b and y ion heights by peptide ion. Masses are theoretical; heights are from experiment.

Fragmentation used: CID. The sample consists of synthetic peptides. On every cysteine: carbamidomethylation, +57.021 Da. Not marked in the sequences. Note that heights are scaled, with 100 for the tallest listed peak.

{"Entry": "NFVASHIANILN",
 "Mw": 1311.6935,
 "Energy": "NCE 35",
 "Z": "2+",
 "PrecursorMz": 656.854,
 "mz_values": [246.145, 262.119, 359.229, 361.187, 432.224, 441.246, 473.272, 477.743, 519.256, 526.298, 534.285, 544.309, 590.827, 599.833, 769.399, 840.436, 952.521, 954.479, 1051.589, 1067.563, 1180.647],
 "intensity_values": [5, 2, 2, 4, 1, 1, 3, 7, 1, 4, 100, 1, 56, 30, 2, 12, 3, 14, 17, 28, 3],
 "ann": ["y2", "b2", "y3", "b3", "b4", "y8^2", "y4", "b9^2", "b5", "y10^2", "b10^2", "y5", "b11^2", "y11^2", "b7", "b8", "y9", "b9", "y10", "b10", "b11"]}

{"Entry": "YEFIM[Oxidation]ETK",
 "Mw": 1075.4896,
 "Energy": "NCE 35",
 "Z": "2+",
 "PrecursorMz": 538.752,
 "mz_values": [248.160, 293.113, 377.203, 392.699, 440.182, 524.238, 553.266, 637.323, 700.301, 784.391, 829.344, 913.434, 930.391],
 "intensity_values": [3, 37, 2, 3, 9, 10, 2, 15, 1, 100, 4, 5, 2],
 "ann": ["y2", "b2", "y3", "y6^2", "b3", "y4", "b4", "y5", "b5", "y6", "b6", "y7", "b7"]}

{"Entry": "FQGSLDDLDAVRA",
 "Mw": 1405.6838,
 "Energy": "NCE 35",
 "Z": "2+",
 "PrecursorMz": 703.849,
 "mz_values": [246.156, 276.134, 333.156, 345.224, 416.262, 420.188, 531.289, 533.272, 566.286, 630.315, 644.373, 648.299, 659.325, 759.400, 763.326, 874.427, 876.410, 987.511, 991.437, 1062.474, 1074.543, 1131.564, 1161.542],
 "intensity_values": [16, 22, 4, 7, 16, 4, 17, 4, 1, 13, 13, 19, 22, 21, 7, 34, 11, 19, 9, 4, 9, 100, 15],
 "ann": ["y2", "b2", "b3", "y3", "y4", "b4", "y5", "b5", "y11^2", "y12^2", "y6", "b6", "b12^2", "y7", "b7", "y8", "b8", "y9", "b9", "b10", "y10", "y11", "b11"]}

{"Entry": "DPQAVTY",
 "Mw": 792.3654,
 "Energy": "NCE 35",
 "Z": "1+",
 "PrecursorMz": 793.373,
 "mz_values": [341.146, 412.183, 511.251, 581.293, 612.299, 678.346],
 "intensity_values": [5, 34, 100, 3, 64, 12],
 "ann": ["b3", "b4", "b5", "y5", "b6", "y6"]}

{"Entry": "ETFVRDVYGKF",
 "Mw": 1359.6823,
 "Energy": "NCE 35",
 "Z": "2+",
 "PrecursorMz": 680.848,
 "mz_values": [294.181, 351.203, 378.166, 477.234, 492.269, 505.751, 514.266, 534.261, 565.803, 598.309, 613.334, 616.327, 633.336, 728.361, 748.362, 847.431, 884.462, 983.531, 1010.494, 1067.516, 1130.599, 1195.611],
 "intensity_values": [7, 15, 7, 2, 9, 2, 24, 7, 80, 35, 59, 41, 20, 7, 35, 52, 17, 11, 100, 67, 9, 11],
 "ann": ["y2", "y3", "b3", "b4", "y8^2", "b8^2", "y4", "b9^2", "y9^2", "b10^2", "y5", "y10^2", "b5", "y6", "b6", "b7", "y7", "y8", "b8", "b9", "y9", "b10"]}

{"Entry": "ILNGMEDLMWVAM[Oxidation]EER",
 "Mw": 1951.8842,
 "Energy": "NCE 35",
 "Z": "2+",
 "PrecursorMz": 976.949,
 "mz_values": [304.162, 433.204, 529.280, 580.240, 651.277, 658.323, 750.345, 773.350, 778.333, 806.844, 863.865, 886.434, 920.407, 936.424, 1017.474, 1067.465, 1180.549, 1203.554, 1295.576, 1302.622, 1373.659, 1424.618, 1520.695, 1555.659, 1612.680, 1649.737, 1726.723, 1778.780],
 "intensity_values": [3, 8, 3, 15, 63, 3, 47, 12, 2, 17, 12, 19, 24, 100, 22, 41, 14, 20, 22, 27, 14, 19, 5, 3, 7, 3, 2, 5],
 "ann": ["y2", "y3", "b5", "y4", "y5", "b6", "y6", "b7", "y12^2", "y13^2", "y14^2", "b8", "y15^2", "y7", "b9", "y8", "y9", "b10", "y10", "b11", "b12", "y11", "b13", "y12", "y13", "b14", "y14", "b15"]}